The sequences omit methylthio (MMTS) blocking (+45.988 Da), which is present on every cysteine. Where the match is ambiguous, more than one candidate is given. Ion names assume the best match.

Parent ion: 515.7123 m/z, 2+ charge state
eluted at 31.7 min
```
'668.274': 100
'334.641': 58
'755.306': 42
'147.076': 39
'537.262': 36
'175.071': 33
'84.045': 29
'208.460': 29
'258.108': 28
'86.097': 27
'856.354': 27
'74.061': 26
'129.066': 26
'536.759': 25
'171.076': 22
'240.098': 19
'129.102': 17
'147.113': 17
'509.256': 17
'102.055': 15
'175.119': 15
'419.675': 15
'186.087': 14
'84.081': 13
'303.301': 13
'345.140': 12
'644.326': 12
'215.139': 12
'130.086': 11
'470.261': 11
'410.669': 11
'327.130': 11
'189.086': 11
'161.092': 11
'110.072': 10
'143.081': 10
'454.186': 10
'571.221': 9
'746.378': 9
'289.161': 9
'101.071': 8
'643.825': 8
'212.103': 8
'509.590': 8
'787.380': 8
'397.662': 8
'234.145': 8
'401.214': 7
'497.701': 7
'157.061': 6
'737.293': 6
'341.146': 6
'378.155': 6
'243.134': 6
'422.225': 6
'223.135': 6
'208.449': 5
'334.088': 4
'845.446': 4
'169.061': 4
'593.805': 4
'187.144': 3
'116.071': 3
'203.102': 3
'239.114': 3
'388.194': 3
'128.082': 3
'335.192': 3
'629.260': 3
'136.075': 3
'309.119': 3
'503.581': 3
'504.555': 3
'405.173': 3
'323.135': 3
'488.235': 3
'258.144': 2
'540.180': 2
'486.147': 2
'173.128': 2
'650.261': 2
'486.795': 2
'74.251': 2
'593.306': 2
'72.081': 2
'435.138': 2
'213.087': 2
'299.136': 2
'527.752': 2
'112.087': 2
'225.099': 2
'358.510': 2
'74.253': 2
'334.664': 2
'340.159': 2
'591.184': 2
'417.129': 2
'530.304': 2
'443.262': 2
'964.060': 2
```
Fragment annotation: T immonium at 74.061, K-NH3 immonium at 84.081, y1-H2O at 129.102, y1-NH3 at 130.086, a2 at 147.076, y1 at 147.113, b2-H2O at 157.061, b2 at 175.071, y2 at 234.145, b3-H2O at 258.108, internal-SPC at 334.088, y6 2+ at 334.641, y3 at 335.192, b4-H2O at 345.140, y7 2+ at 378.155, y8-H2O 2+ at 419.675, y4 at 422.225, internal-TSPC at 435.138, y5 at 571.221, b6-H2O at 591.184, y6-H2O at 650.261, y6 at 668.274, y7-H2O at 737.293, y7 at 755.306, y8 at 856.354
Likeliest peptide: SSTSPCSTSK
Conf.: 99%
Modified residues: only the fixed ones | Elemental formula: C38H67N11O18S2 | Mass error: -0.6 ppm | Share of listed intensity explained: 45% | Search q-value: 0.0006 | Species: Mus musculus | Stretches of unproven order: none

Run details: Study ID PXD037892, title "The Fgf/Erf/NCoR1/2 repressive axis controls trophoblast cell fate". The sample under study is from Mus musculus. Proteolytic enzyme: trypsin. Fragmentation was carried out by HCD.